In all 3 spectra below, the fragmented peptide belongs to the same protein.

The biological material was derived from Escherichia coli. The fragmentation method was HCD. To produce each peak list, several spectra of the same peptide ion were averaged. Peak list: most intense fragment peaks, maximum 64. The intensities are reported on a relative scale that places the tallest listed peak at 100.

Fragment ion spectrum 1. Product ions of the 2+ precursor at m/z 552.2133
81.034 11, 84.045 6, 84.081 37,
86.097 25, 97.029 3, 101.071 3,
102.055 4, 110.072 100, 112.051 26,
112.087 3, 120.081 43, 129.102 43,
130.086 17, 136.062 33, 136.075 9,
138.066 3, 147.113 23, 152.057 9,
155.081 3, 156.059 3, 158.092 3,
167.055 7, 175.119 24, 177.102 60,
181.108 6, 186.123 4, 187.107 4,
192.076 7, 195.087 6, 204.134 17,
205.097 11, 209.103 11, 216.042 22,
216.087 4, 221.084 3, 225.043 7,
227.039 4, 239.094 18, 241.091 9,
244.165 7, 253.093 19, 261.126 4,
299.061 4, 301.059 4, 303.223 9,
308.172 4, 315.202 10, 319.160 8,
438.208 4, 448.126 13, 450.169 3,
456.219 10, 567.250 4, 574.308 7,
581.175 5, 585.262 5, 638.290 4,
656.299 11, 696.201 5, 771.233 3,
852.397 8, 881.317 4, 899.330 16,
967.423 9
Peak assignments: 147.113 [y1+]; 204.134 [y2+]; 319.160 [y3+]; 456.219 [y4+]; 585.262 [y5+]; 656.299 [y6+]; 899.330 [y7+]; 450.169 [y7++]; 205.097 [b2+]; 448.126 [b3+]; 129.102 [y1-H2O+]; 130.086 [y1-NH3+]; 186.123 [y2-H2O+]; 187.107 [y2-NH3+]; 438.208 [y4-H2O+]; 567.250 [y5-H2O+]; 638.290 [y6-H2O+]; 881.317 [y7-H2O+]; 177.102 [a2+]; 253.093 [internal HD]; 581.175 [internal Y[Phospho]AEH]; 84.045 [Imm-E-H2O]; 84.081 [Imm-K-NH3]; 102.055 [Imm-E]; 110.072 [Imm-H]; 120.081 [Imm-F]; 136.075 [Imm-Y]; 216.042 [Imm-Y(ph)]
Call: GFY[Phospho]AEHDGK 0.99

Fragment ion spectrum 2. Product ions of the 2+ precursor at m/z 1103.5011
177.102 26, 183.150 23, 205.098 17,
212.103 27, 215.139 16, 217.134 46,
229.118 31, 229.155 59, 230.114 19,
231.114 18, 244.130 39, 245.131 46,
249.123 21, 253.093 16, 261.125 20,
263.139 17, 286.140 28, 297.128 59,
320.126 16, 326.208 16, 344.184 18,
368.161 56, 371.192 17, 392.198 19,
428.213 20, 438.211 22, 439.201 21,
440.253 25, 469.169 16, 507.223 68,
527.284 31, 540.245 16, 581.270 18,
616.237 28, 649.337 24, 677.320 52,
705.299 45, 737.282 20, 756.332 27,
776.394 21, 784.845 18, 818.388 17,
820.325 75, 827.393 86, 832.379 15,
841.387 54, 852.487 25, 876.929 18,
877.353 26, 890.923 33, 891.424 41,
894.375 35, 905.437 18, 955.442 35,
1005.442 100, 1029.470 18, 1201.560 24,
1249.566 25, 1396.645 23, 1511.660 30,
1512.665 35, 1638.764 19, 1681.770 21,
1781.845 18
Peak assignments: 297.128 [y2+]; 1201.560 [y10+]; 1638.764 [y14+]; 205.098 [b2+]; 368.161 [b3+]; 439.201 [b4+]; 705.299 [b6+]; 820.325 [b7+]; 877.353 [b8+]; 1005.442 [b9+]; 1249.566 [b11+]; 1396.645 [b12+]; 1511.660 [b13+]; 756.332 [b13++]; 784.845 [b14++]; 1681.770 [b15+]; 841.387 [b15++]; 890.923 [b16++]; 955.442 [b17++]; 507.223 [y4-H2O+]; 832.379 [b15-H2O++]; 177.102 [a2+]; 217.134 [internal PF-CO]; 229.118 [internal VE]; 245.131 [internal PF]; 253.093 [internal HD]; 286.140 [internal DGL]; 320.126 [internal FDG]; 392.198 [internal PFF]; 438.211 [internal HDGK]; 891.424 [b16++ isotope]; 1512.665 [b13+ isotope]
Call: GFYAEHDGKPFFDGLVEFM 0.99

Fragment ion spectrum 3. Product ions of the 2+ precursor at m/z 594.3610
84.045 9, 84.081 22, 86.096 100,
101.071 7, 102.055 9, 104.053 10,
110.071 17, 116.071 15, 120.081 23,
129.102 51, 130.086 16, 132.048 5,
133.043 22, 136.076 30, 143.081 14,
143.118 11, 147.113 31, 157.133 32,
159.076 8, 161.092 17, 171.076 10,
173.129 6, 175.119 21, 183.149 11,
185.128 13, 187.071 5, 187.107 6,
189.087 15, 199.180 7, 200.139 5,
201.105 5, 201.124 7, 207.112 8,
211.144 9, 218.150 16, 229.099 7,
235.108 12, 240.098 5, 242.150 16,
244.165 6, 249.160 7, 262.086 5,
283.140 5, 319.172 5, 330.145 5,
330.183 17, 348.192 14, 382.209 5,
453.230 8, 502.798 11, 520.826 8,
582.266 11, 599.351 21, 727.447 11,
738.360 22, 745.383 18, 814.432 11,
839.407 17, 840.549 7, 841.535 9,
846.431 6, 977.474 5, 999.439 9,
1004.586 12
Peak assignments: 147.113 [y1+]; 218.150 [y2+]; 599.351 [y6+]; 727.447 [y7+]; 520.826 [y10++]; 235.108 [b2+]; 348.192 [b3+]; 129.102 [y1-H2O+]; 130.086 [y1-NH3+]; 200.139 [y2-H2O+]; 201.124 [y2-NH3+]; 330.183 [b3-H2O+]; 207.112 [a2+]; 242.150 [internal AVA]; 283.140 [internal PNA]; 382.209 [internal PNAV]; 84.081 [Imm-K-NH3]; 86.096 [Imm-L/I]; 120.081 [Imm-F]
Call: FSIIKPNAVAK 0.99

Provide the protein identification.
Nucleoside diphosphate kinase (ndk, P0A763).

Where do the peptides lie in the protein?
FSIIKPNAVAK (7-17), GFYAEHDGK (49-57), GFYAEHDGKPFFDGLVEFM (49-67).

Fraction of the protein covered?
In residues: 30 of 143, or 21%.